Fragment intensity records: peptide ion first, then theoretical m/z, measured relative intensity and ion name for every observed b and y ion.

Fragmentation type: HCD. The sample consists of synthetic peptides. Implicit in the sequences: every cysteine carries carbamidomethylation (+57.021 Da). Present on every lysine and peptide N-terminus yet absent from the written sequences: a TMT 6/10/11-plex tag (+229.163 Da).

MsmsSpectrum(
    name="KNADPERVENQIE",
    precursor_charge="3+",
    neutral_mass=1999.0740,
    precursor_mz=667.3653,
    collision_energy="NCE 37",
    mz_values=np.array([148.060,261.145,294.218,351.239,386.758,444.271,492.798,557.319,635.369,749.425,806.446,870.476,887.535,1113.553]),
    intensity_values=np.array([7,4,4,5,4,100,1,3,1,2,4,6,7,15]),
    assignment=["y1","y2","b1 2+","b2 2+","b3 2+","b4 2+","b5 2+","b6 2+","b7 2+","b9 2+","b10 2+","b11 2+","b4","y9"]
)

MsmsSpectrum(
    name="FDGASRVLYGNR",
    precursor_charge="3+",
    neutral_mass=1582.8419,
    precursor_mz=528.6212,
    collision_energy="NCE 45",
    mz_values=np.array([175.119,289.162,346.183,377.239,432.232,439.254,481.766,509.247,538.309,546.799,549.287,604.313,620.324,622.331,648.351,705.372,707.356,721.399]),
    intensity_values=np.array([100,4,28,18,40,4,5,52,31,33,49,9,41,48,6,8,20,35]),
    assignment=["y1","y2","y3","b1","b6 2+","y7 2+","b7 2+","y4","b8 2+","y10 2+","b3","y11 2+","b4","y5","b10 2+","b11 2+","b5","y6"]
)

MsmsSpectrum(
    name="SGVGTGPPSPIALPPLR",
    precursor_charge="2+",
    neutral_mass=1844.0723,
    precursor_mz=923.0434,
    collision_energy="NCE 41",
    mz_values=np.array([175.119,288.203,317.202,374.224,385.256,473.292,482.309,530.314,579.356,595.393,631.361,658.390,666.430,688.383,779.514,785.435,876.567,882.488,963.599,969.520,1060.651,1066.573,1157.704,1179.657,1214.726,1250.694,1315.773,1363.778,1372.795,1471.863,1528.885]),
    intensity_values=np.array([47,4,33,66,11,40,100,38,5,14,36,1,14,67,3,9,20,1,6,25,14,1,21,9,18,8,6,2,14,2,5]),
    assignment=["y1","y2","b1","b2","y3","b3","y4","b4","y11 2+","y5","b5","y13 2+","y6","b6","y7","b7","y8","b8","y9","b9","y10","b10","y11","b11","y12","b12","y13","b13","y14","y15","y16"]
)